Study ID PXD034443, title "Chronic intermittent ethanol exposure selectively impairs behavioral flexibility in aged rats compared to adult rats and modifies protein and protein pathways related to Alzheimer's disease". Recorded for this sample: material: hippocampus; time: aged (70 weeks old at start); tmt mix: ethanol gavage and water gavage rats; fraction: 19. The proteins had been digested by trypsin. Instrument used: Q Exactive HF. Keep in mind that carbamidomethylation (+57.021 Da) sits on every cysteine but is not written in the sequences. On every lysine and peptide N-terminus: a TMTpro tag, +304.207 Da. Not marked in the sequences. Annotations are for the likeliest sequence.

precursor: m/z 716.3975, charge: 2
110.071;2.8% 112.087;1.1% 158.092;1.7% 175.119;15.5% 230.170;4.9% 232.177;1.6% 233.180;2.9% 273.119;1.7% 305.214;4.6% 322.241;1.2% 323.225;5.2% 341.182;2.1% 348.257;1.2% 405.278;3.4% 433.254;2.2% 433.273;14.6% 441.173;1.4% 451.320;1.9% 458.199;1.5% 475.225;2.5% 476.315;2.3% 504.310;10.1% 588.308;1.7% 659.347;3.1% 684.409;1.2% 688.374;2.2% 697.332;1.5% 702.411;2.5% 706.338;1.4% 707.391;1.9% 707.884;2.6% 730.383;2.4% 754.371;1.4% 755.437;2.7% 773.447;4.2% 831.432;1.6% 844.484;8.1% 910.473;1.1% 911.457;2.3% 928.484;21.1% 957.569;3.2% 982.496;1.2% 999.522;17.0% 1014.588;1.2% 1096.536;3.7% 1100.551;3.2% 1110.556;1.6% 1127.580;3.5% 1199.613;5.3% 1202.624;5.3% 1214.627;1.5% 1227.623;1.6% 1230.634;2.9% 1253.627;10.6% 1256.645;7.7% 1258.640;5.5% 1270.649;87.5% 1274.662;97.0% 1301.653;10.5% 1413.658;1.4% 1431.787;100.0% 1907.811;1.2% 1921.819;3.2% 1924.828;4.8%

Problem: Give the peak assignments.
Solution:
* 112.087 = imm(R-NH3)
* 158.092 = y1-NH3
* 175.119 = y1
* 273.119 = y2-NH3
* 305.214 = intact tag
* 341.182 = internal APTA
* 405.278 = a1
* 433.273 = b1
* 458.199 = y4-NH3
* 475.225 = y4
* 476.315 = a2
* 504.310 = b2
* 588.308 = y5
* 659.347 = y6
* 702.411 = b4
* 707.391 = precursor-H2O²⁺
* 707.884 = precursor-NH3²⁺
* 730.383 = y7
* 755.437 = b5-H2O
* 773.447 = b5
* 831.432 = y8
* 844.484 = b6
* 910.473 = y9-H2O
* 911.457 = y9-NH3
* 928.484 = y9
* 957.569 = b7
* 982.496 = y10-NH3
* 999.522 = y10
* 1014.588 = b8
* 1431.787 = precursor

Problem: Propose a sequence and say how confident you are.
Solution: QAPTAALGQDR
Confidence in the match: firm, 99%

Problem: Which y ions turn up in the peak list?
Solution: y1, y4, y5, y6, y7, y8, y9 and y10.

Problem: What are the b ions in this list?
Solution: b1, b2, b4, b5, b6, b7 and b8.

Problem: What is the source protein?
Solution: Emerin (Emd, Q63190), residues 213 to 223.